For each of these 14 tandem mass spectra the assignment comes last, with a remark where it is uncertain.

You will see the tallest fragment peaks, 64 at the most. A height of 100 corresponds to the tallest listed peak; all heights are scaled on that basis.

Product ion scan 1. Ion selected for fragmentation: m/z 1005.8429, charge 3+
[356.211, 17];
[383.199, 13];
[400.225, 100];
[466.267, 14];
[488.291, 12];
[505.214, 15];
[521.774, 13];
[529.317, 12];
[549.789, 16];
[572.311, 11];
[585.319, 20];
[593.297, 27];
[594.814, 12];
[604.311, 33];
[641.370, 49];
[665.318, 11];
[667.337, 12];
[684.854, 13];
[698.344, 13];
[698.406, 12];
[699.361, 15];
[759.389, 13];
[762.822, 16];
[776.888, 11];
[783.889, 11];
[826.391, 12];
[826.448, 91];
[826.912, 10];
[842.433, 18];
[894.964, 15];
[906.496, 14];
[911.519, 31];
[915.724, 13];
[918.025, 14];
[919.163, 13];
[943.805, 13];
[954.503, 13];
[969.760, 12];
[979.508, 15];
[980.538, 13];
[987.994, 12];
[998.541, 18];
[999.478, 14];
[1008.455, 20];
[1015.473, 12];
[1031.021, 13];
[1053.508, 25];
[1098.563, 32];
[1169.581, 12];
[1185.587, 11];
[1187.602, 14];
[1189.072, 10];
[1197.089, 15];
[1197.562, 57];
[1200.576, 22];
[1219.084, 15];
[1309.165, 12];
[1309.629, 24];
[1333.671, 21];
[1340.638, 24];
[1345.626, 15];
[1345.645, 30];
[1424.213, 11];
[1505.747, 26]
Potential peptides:
  VNLKDEVLSPSWDSLFSGSQGQLQPGAR: 90%
Calculated mass: 3014.5098 Da; Protein's organism: Mus musculus; Specificity: one end was not made by the enzyme; Residues the ladder does not order: V1-E6, V7-L8, P10-W12, D13-L15, G21-Q22, L23-Q24, P25-R28
What each peak is: y4 at 400.225; y8 at 826.448; y6 at 641.370; y11 at 1098.563; b8 at 911.519; y12 2+ at 593.297; b15 2+ at 842.433; b9 at 998.541; y11 2+ at 549.789; b6 at 699.361; b12 2+ at 684.854; b9-H2O at 980.538; y9 at 954.503; y4-NH3 at 383.199; b18 2+ at 987.994; y12 at 1185.587; b14-H2O 2+ at 776.888

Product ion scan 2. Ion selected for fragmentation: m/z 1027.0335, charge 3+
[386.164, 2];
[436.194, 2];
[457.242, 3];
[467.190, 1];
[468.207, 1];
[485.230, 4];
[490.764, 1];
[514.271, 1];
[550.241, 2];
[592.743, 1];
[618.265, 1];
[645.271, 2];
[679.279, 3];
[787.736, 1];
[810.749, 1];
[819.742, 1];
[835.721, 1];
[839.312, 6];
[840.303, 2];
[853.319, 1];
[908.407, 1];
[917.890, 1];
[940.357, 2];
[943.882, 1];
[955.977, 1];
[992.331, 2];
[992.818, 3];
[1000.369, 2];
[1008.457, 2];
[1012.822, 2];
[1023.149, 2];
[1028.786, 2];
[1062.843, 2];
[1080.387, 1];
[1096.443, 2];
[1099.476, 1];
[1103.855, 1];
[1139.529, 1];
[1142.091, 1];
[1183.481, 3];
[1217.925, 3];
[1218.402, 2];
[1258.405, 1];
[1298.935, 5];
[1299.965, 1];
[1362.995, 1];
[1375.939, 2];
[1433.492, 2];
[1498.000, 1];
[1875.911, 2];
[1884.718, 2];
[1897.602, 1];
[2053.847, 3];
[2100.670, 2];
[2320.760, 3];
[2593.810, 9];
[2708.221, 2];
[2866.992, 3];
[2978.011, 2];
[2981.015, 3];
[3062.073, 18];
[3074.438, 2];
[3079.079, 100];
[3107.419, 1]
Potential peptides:
  VNDGVC(cam)DC(cam)C(cam)DGTDEYNSGTVC(cam)ENTC(cam)R with a sodium ion in place of a proton (+21.982 Da) (unlocalised): 40%
What each peak is: precursor at 3079.079; y6 at 839.312; b5 at 485.230; y5 at 679.279; a5 at 457.242; y20 2+ at 1217.925; y10 at 1183.481; y17 2+ at 1000.369; y9 at 1096.443; b6 at 645.271; y16 at 1884.718; y24 2+ at 1433.492; b4 at 386.164; y3 at 436.194; y4 at 550.241; y18 2+ at 1080.387; b5-NH3 at 468.207

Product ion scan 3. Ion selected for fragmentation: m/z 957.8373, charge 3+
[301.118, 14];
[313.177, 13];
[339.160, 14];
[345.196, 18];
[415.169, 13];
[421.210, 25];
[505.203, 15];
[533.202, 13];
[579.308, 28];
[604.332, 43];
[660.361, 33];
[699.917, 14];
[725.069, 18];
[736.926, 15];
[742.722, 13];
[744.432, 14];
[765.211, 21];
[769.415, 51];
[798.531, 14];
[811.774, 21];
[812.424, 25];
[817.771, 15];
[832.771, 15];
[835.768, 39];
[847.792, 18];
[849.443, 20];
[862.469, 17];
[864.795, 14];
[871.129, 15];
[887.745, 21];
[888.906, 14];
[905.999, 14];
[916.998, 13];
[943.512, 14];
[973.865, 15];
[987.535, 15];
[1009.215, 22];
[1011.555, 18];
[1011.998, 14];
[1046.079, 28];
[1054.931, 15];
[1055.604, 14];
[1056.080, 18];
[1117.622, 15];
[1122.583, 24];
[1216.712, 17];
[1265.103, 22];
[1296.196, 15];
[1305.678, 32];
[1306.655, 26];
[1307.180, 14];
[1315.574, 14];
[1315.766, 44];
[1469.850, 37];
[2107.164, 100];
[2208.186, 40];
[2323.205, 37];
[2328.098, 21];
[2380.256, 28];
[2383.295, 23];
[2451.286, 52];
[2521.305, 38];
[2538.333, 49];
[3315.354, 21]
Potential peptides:
  LKPAFIKPYGTVTAANSSFLTDGASAML: 90%
Calculated mass: 2870.4888 Da; Protein's organism: Mus musculus; Specificity: one end was not made by the enzyme; Residues the ladder does not order: L1-K7, P8-T11, T13-A14, A15-L20, A26-L28
What each peak is: b20 at 2107.164; b24 at 2451.286; b25 at 2538.333; b12 at 1315.766; b21 at 2208.186; b25-NH3 at 2521.305; b22 at 2323.205; b14-H2O at 1469.850; b23 at 2380.256; y26-H2O 2+ at 1306.655; y4 at 421.210; b11 at 1216.712; b26-H2O 2+ at 1296.196; b13-H2O 2+ at 699.917; b7 at 798.531; b14 2+ at 744.432

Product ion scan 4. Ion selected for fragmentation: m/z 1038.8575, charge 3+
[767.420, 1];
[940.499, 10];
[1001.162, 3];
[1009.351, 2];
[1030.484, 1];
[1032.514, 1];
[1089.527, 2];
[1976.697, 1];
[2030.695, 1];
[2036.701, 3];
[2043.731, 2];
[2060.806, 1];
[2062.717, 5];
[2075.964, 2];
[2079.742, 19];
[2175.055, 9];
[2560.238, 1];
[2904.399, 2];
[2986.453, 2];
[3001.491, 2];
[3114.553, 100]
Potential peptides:
  IPEQSVLLLHAC(cam)AHNPTGVDPRPEQWK, carrying a sodium ion in place of a proton (+21.982 Da) at an undetermined site: 40%
What each peak is: precursor at 3114.553; y7 at 940.499; b20 at 2175.055; y26 3+ at 1001.162; y25 at 2904.399; y26 at 3001.491; b7 at 767.420; y22 at 2560.238

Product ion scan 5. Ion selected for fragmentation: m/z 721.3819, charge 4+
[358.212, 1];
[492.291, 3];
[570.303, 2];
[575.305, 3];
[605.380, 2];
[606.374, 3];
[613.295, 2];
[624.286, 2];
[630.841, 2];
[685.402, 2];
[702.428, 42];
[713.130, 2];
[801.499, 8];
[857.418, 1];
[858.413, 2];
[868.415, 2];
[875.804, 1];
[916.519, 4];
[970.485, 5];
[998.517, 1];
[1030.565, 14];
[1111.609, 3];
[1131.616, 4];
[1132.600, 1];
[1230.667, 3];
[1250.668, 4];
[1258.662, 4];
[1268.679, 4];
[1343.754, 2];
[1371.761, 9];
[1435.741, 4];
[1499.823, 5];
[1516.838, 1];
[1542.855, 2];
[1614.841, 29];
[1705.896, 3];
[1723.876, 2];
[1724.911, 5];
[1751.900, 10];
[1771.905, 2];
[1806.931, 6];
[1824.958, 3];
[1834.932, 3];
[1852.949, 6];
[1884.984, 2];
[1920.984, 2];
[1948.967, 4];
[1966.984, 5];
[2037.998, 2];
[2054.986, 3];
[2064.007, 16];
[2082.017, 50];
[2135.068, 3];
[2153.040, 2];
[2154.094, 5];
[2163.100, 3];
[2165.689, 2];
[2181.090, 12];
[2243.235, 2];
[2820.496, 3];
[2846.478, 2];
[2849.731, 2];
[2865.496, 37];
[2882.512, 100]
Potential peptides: no peptide assigned

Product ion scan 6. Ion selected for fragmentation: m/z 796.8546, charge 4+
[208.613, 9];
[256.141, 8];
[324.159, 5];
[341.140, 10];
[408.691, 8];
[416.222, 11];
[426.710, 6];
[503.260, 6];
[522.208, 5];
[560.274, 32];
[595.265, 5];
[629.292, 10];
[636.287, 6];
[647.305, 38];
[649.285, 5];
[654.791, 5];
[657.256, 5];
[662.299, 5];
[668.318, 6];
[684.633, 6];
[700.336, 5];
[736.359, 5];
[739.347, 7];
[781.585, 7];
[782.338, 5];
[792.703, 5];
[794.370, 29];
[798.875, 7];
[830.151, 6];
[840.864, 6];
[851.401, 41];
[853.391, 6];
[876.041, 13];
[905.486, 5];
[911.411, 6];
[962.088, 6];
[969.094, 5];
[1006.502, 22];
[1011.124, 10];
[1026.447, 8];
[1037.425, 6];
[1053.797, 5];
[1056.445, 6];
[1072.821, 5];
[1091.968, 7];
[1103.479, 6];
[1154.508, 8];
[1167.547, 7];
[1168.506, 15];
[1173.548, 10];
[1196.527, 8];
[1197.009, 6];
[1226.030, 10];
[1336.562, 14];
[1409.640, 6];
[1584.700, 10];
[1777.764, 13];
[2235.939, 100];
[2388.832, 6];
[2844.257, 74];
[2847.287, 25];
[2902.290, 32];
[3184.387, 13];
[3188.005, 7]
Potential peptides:
  GPEGPP(ox)GKP(ox)GEDGEP(ox)GRNGNTGEVGFSGSP(ox)GAR: 35%
What each peak is: y29 at 2844.257; y9 at 851.401; y7 at 647.305; y6 at 560.274; y8 at 794.370; y24 2+ at 1168.506; b14 at 1336.562; precursor at 3184.387; y4 at 416.222; y7-H2O at 629.292; b4 at 341.140; y4 2+ at 208.613; y5 at 503.260; b8 at 736.359; y7 2+ at 324.159; b13-H2O 2+ at 595.265

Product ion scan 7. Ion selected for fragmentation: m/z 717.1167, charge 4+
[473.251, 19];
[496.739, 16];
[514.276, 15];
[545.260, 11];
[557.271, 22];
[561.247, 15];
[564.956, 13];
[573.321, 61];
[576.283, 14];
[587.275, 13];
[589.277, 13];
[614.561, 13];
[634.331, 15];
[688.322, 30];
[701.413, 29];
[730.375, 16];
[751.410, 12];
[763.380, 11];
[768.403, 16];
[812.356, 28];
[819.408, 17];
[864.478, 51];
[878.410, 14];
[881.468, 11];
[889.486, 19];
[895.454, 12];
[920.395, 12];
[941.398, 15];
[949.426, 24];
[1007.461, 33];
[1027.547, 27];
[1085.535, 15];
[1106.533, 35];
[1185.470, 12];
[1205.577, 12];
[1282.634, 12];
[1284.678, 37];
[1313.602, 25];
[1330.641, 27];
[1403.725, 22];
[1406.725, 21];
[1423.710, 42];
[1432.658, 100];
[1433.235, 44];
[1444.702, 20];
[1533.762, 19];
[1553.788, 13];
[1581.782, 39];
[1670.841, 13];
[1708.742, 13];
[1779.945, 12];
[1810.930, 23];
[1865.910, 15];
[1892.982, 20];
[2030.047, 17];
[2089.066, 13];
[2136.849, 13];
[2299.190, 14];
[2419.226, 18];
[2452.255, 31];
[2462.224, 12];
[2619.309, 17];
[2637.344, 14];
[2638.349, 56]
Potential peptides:
  DLALHQTGHN(deam)SGVIHSGIYYKPESLK: 50%
  DLALHQ(deam)TGHNSGVIHSGIYYKPESLK: 20%
  DLALHQTGHNSGVIHSGIYYKPESLK with an M+1 precursor: 10%
What each peak is under the best match: y5 at 573.321; y7 at 864.478; precursor 2+ at 1433.235; b15 at 1581.782; y11 at 1284.678; y6 at 701.413; y8 at 1027.547; b13-H2O at 1313.602; y12-H2O at 1403.725; b14 at 1444.702; y17 at 1892.982; y16 2+ at 889.486; y18 at 2030.047; b8-NH3 at 819.408; y24-H2O at 2619.309; y20-H2O 2+ at 1085.535; y11-NH3 2+ at 634.331; y8 2+ at 514.276; y24 at 2637.344; a15 at 1553.788

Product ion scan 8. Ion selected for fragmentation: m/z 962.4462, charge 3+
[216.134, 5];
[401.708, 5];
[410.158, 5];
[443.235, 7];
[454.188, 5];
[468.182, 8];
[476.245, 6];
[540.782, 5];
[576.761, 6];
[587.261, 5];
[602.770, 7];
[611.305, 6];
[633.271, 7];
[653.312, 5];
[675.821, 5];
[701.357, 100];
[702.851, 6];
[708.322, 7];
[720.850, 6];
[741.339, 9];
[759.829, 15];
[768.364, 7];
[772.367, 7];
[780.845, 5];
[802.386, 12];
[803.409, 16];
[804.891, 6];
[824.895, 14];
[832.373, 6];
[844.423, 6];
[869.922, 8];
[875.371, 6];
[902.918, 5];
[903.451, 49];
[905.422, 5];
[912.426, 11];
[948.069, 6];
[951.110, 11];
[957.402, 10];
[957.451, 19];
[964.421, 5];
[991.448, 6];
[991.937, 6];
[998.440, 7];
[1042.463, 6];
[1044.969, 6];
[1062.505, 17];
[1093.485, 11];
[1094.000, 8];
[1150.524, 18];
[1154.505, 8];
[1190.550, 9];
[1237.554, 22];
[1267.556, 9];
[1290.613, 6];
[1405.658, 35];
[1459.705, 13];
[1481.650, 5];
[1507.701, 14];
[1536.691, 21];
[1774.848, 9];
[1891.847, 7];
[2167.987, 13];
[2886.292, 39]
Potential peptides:
  SSKPGC(cam)FVAGADINMLSSC(cam)TTPQEATR: 90%
Calculated mass: 2884.3154 Da; Protein's organism: Mus musculus; Specificity: one end was not made by the enzyme; Residues the ladder does not order: S1-G10, D12-I13, S18-C19, P22-Q23, E24-R27
What each peak is: y6 at 701.357; y8 at 903.451; y11 at 1237.554; y10 at 1150.524; b11 at 1062.505; b15-NH3 2+ at 759.829; b16 2+ at 824.895; y16 2+ at 912.426; y13 2+ at 741.339; b15 2+ at 768.364; b20 2+ at 1042.463; b10 at 991.448; b13 at 1290.613; y4 at 476.245; b19 2+ at 991.937; b18-H2O 2+ at 902.918; int(SK) at 216.134; y13 at 1481.650; y12 2+ at 675.821; y7 2+ at 401.708

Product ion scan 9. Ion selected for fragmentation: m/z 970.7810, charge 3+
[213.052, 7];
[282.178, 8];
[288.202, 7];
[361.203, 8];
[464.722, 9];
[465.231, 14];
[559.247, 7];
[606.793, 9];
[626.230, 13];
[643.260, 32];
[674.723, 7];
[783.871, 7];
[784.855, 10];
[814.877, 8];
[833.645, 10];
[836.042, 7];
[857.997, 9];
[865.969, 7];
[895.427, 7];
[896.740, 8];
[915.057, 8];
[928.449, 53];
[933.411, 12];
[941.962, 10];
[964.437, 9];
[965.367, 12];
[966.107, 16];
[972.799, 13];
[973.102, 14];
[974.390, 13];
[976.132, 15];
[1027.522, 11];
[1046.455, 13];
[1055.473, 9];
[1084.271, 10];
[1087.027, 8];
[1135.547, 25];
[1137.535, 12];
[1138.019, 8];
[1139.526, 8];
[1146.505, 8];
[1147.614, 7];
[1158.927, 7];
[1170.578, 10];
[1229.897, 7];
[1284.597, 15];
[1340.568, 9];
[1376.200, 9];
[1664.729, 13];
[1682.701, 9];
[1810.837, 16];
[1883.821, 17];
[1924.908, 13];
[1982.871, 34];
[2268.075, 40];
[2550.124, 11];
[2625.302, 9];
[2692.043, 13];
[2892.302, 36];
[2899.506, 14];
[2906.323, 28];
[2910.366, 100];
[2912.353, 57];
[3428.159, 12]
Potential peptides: no confident match

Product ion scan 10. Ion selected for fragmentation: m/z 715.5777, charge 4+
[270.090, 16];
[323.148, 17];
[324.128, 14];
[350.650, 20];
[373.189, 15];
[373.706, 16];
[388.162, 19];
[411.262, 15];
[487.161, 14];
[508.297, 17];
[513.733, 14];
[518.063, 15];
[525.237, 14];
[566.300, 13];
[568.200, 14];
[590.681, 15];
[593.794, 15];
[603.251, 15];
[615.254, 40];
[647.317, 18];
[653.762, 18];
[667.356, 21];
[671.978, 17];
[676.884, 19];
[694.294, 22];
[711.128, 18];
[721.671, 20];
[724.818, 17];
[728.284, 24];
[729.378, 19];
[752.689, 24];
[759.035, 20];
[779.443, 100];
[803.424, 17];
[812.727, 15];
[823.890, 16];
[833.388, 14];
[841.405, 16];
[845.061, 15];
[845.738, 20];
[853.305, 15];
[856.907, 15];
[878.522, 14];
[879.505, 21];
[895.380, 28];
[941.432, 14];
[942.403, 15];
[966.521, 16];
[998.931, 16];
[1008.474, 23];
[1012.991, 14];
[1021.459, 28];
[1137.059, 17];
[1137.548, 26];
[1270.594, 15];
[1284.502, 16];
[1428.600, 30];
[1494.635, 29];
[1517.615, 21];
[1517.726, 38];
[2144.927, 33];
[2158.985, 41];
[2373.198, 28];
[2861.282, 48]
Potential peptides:
  YYC(cam)VLFN(deam)DEHHSYDHVIYSLQR: 35%
  YYC(cam)VLFNDEHHSYDHVIYSLQR with an M+1 precursor: 10%
The 1 Da shift has two readings: isotope or deamidation.
What each peak is under the best match: y6 at 779.443; y12 at 1517.726; y18 2+ at 1137.548; b16 3+ at 694.294; int(HSY) at 388.162; y8 2+ at 508.297; y16 3+ at 671.978; y16-NH3 2+ at 998.931; y20 3+ at 845.061; b3 at 487.161; y15-NH3 2+ at 941.432; y7 at 878.522

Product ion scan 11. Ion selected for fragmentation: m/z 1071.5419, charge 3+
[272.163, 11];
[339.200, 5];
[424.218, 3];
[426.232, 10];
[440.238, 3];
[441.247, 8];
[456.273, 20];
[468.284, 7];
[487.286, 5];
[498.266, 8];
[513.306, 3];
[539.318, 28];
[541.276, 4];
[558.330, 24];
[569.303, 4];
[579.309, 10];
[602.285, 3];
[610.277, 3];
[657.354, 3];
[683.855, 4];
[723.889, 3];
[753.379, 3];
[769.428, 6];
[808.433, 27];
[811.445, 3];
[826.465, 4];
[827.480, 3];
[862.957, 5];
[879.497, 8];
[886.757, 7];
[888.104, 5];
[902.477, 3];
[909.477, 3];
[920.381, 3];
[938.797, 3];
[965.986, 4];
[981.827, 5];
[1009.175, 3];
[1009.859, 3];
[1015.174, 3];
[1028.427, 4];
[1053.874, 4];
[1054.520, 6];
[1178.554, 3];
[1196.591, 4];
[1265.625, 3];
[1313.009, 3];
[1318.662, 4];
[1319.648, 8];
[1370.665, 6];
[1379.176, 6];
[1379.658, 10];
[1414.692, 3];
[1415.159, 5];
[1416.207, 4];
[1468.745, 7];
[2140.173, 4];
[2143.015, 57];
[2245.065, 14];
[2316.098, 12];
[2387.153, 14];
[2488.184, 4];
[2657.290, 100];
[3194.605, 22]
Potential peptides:
  AVTIATPATAAPAAVSAATTTSAQEEPAAAPEPR with a sodium ion in place of a proton (+21.982 Da); the site is not settled: 40%
What each peak is: b6-H2O at 539.318; y8 at 808.433; b5 at 456.273; y23 at 2245.065; y25 at 2387.153; y24 at 2316.098; b3 at 272.163; int(PAAVS) at 426.232; b10-H2O at 879.497; y4 at 498.266; y28-H2O 2+ at 1319.648; y29-NH3 2+ at 1370.665; y29 2+ at 1379.176; int(PAAV) at 339.200; y26 at 2488.184; y5 at 569.303; b9 at 826.465; y30 2+ at 1414.692

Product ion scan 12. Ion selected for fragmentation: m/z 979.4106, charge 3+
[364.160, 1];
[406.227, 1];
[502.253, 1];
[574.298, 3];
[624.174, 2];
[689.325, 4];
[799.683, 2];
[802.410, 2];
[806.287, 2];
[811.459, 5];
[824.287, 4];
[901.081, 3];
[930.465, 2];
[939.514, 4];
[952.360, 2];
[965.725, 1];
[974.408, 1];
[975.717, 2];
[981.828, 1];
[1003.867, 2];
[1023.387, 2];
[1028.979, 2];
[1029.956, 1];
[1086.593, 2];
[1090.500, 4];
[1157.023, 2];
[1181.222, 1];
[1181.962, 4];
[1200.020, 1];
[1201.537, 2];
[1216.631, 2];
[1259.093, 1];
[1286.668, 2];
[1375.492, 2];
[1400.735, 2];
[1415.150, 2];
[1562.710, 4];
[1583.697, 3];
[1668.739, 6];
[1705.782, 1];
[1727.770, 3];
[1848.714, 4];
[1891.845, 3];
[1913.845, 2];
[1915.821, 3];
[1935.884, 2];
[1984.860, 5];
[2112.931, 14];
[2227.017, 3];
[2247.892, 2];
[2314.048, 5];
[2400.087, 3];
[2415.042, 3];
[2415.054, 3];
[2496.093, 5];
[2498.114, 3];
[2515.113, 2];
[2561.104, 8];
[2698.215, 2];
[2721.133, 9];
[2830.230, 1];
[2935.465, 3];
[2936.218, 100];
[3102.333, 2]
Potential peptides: no reliable match

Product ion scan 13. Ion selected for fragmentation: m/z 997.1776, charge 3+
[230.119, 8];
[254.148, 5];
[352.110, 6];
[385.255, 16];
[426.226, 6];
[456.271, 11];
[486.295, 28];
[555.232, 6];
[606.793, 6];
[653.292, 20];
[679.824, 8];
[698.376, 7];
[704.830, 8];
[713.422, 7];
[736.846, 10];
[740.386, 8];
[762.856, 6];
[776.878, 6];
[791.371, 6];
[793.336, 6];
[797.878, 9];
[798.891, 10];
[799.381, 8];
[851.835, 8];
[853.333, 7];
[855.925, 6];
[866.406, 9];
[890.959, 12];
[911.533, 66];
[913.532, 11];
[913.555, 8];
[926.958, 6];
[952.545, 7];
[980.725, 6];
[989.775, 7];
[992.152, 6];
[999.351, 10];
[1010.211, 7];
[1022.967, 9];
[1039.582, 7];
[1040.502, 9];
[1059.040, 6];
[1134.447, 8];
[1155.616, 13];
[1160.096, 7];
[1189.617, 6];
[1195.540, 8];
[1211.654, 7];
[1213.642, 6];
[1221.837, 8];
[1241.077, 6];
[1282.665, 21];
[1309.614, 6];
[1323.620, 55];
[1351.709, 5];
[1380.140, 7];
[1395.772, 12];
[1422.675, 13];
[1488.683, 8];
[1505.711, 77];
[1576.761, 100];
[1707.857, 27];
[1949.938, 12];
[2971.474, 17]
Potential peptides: no reliable match

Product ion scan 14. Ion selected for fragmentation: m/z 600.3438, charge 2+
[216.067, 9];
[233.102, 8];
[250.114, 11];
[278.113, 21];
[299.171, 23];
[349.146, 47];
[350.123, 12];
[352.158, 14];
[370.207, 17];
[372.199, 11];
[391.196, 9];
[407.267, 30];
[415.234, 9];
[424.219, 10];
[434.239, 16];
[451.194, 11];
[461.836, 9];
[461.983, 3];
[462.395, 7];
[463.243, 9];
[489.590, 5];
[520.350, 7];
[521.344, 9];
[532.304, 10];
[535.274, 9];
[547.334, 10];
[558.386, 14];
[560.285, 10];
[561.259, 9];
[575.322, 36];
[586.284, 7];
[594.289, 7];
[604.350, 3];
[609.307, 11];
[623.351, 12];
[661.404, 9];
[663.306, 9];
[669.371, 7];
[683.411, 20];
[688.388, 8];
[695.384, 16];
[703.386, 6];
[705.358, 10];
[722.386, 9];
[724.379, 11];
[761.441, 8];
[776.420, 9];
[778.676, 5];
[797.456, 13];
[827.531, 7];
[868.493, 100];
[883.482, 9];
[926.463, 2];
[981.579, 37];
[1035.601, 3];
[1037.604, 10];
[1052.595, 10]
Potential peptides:
  FALANYILFK: 99%
Calculated mass: 1198.6750 Da; Specificity: one end was not made by the enzyme; Residues the ladder does not order: F1-A2, L8-K10
What each peak is: y7 at 868.493; y8 at 981.579; y3 at 407.267; int(LAN) at 299.171; y5 at 683.411; int(ALAN) at 370.207; y6 at 797.456; int(NYI) at 391.196; b6-NH3 at 663.306; y4 at 520.350; y9-NH3 at 1035.601

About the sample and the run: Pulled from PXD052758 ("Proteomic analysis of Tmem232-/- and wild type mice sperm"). The sample is from Mus musculus. The study asks how loss of the transmembrane protein TMEM232 causes immotile, malformed sperm and male infertility in mice. Sperm from caudal epididymides of three Tmem232 knockout and three wild-type adult mice were compared by TMT-labelled quantitative proteomics. Proteins were subjected to digestion with trypsin. Instrument for these spectra: timsTOF Pro. Charge deconvolution was applied to those fragments whose charge was readable.